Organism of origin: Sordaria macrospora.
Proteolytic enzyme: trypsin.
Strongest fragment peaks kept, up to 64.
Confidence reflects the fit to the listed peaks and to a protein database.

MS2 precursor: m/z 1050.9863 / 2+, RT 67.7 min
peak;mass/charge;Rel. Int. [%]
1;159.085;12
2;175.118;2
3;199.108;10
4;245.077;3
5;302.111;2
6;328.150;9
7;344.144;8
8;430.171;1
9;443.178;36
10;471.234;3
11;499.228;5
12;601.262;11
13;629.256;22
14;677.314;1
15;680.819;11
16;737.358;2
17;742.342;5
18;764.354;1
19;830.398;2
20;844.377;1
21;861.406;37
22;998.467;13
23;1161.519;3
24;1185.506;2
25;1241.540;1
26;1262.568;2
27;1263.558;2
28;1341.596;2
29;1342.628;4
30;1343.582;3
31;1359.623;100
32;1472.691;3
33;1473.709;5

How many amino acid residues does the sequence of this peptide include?
Residue count: 19.

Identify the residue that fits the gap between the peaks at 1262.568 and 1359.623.
Peak-to-peak difference 97.055; matches proline (P), residue mass 97.053.

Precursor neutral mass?
From (m/z − 1.00728) × 2 we get 2099.958 Da.

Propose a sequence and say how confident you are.
[Acetyl]-GVEDWIPTYHPSGTSGAER
Match probability: 0.99

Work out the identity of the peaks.
y1 175.12, y7 677.31, y8 764.35, y9 861.41, y10 998.47, y11 1161.52, y12 1262.57, y13 1359.62, y14 1472.69, b2 199.11, b3 328.15, b4 443.18, b5 629.26, b6 742.34, y9-NH3 844.38, y13-H2O 1341.60, a5 601.26, int(ED) 245.08, int(DW) 302.11, int(VED) 344.14, int(PTYH) 499.23